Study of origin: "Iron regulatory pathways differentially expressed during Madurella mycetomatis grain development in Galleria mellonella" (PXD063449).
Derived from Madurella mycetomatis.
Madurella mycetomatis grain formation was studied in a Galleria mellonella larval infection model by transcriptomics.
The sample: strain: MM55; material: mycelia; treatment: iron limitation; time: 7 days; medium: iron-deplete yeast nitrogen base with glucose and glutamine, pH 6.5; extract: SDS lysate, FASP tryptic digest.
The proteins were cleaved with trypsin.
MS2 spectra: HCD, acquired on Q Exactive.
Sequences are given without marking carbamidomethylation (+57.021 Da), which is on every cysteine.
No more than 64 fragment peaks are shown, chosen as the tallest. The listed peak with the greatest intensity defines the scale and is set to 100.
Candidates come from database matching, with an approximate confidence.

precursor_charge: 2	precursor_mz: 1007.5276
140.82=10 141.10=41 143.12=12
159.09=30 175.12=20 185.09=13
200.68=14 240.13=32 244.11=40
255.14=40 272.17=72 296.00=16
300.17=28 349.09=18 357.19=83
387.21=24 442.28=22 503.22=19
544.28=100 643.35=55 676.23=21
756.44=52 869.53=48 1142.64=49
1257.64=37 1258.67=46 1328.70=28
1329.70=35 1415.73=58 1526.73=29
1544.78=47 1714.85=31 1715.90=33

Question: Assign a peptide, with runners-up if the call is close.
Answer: IWGIESADCILLVGTNPR
Match confidence: 99%

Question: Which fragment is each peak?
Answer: y1 175.12; y2 272.17; y5 544.28; y6 643.35; y7 756.44; y8 869.53; y10 1142.64; y12 1328.70; y13 1415.73; y14 1544.78; b2 300.17; b3 357.19; y2-17 255.14; internal WG 244.11; internal CIL 387.21; imm. W 159.09; y12 isotope 1329.70

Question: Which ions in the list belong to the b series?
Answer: b2 and b3.

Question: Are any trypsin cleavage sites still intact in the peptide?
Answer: Count: 0.

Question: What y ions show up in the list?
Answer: y1, y2, y5, y6, y7, y8, y10, y12, y13 and y14.

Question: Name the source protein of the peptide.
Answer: NADH-ubiquinone oxidoreductase 78 kDa subunit, mitochondrial (MMYC01_201397, A0A175WCI6), residues 399 to 416.